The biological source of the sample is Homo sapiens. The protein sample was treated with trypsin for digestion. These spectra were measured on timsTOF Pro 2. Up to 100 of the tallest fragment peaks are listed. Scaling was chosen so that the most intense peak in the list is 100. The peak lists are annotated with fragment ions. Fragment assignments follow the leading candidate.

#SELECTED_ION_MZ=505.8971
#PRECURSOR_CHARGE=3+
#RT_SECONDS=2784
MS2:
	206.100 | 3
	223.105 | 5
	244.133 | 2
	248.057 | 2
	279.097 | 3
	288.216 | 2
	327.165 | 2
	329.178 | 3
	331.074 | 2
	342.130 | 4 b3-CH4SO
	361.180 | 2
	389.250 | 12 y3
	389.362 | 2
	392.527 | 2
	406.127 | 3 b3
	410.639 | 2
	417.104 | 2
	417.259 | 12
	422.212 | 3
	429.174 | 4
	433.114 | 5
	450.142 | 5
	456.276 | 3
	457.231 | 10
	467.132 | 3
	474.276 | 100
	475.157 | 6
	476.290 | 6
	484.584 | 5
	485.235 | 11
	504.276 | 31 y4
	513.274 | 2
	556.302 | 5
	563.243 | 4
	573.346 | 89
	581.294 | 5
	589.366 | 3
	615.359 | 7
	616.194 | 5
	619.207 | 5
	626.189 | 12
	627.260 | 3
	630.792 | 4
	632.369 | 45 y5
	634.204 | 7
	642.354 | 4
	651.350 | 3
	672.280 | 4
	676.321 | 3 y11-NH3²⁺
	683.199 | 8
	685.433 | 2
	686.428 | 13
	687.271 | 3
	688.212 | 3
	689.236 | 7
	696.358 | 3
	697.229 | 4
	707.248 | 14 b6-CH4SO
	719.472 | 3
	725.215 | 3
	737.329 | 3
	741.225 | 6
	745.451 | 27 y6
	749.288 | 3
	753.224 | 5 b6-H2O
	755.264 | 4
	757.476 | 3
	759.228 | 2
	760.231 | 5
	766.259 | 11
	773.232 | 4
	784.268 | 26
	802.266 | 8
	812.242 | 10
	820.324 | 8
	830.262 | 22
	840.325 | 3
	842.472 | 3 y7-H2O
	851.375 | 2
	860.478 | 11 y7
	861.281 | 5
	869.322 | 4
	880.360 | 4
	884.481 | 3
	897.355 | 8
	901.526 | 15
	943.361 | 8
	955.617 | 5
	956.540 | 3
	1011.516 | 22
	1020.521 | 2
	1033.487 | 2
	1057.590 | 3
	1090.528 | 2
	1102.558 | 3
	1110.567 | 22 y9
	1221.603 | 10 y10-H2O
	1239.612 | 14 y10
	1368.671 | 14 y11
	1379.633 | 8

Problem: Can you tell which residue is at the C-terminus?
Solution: Arginine (R).

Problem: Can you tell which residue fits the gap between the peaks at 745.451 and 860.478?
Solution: Observed difference: 115.027. Matching residue: aspartate (D). Residue mass: 115.027.

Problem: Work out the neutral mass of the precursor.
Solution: From (m/z − 1.00728) × 3 we get 1514.669 Da.

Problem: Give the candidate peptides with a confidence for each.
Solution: M[Oxidation]EESYDLKDTLR
Estimated probability: 90%
Next best: none